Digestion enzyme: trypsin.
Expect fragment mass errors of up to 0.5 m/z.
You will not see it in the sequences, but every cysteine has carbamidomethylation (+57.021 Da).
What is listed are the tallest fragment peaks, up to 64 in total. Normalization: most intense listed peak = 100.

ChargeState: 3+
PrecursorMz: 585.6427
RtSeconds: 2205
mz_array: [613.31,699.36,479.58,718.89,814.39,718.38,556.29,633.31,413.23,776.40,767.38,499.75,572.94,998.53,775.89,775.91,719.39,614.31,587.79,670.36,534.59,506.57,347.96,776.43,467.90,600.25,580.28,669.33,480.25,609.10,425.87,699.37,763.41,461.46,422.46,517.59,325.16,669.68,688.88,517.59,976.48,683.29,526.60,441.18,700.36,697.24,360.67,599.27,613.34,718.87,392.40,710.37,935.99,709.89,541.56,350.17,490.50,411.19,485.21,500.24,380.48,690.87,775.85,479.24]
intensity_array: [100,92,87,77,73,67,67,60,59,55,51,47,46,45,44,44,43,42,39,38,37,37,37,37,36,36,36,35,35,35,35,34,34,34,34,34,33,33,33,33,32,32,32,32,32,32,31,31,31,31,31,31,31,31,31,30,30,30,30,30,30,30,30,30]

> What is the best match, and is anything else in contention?
1) GFDPLNLGKNPNALER [0.99]

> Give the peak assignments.
699.36: y6, 998.53: y9, 499.75: y9^2+, 556.29: y10^2+, 613.31: y11^2+, 718.38: y13^2+, 479.24: y13^3+, 775.89: y14^2+, 814.39: b8

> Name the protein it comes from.
Chloroplast light-harvesting complex I protein (Lhca9, A8HPE0), residues 397 to 412.

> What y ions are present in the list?
y6, y9, y10, y11, y13 and y14.